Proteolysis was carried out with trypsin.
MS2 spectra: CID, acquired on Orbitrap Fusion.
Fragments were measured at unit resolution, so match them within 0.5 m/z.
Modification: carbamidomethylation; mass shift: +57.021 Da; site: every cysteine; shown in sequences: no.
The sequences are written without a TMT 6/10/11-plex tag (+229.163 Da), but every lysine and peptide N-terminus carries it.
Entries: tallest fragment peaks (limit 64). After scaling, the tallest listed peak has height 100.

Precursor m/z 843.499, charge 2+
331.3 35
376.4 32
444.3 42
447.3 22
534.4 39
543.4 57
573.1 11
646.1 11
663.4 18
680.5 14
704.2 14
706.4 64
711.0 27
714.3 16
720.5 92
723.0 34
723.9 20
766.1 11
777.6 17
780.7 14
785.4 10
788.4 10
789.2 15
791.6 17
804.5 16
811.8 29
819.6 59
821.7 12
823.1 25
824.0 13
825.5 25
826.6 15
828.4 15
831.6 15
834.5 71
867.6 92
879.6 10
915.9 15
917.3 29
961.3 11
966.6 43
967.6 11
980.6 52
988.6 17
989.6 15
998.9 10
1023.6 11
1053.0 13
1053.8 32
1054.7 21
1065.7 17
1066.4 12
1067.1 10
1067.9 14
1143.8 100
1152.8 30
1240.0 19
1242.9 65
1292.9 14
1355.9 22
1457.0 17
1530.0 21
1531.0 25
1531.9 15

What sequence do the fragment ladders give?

At charge 2+, a precursor m/z of 843.499 gives a neutral mass of 1684.983 Da.

y series | from C-terminus | start H2O + H+ (19.018):
y1 376.4: +357.4 = K(+229.16)
y2 447.3: +70.9 = A
y3 534.4: +87.1 = S
y4 663.4: +129.0 = E
y5 720.5: +57.1 = G
y6 867.6: +147.1 = F
y7 980.6: +113.0 = L/I
y8 1143.8: +163.2 = Y
y9 1242.9: +99.1 = V
y10 1355.9: +113.0 = L/I
Subtract the last y ion from the whole peptide (MH+): 330.1 = T with the terminal +229.16

b series | from N-terminus | start H+ (1.007):
b1 331.3: +330.3 = T with the terminal +229.16
b2 444.3: +113.0 = L/I
b3 543.4: +99.1 = V
b4 706.4: +163.0 = Y
b5 819.6: +113.2 = L/I
b6 966.6: +147.0 = F
b7 1023.6: +57.0 = G
b8 1152.8: +129.2 = E
Gap from the last b ion to MH+ - H2O: 515.2 = an unresolved gap

The spectrum is assigned to TIVYLFGESAK, calculated mass 1684.981 Da. Caveat: nothing in these steps tells L from I.

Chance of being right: 99%
Explained peaks: 331.3 = b1, 376.4 = y1, 444.3 = b2, 447.3 = y2, 534.4 = y3, 543.4 = b3, 663.4 = y4, 706.4 = b4, 720.5 = y5, 819.6 = b5, 834.5 = precursor-H2O(2+), 867.6 = y6, 966.6 = b6, 967.6 = b6 13C, 980.6 = y7, 1023.6 = b7, 1143.8 = y8, 1152.8 = b8, 1242.9 = y9, 1292.9 = b10-H2O, 1355.9 = y10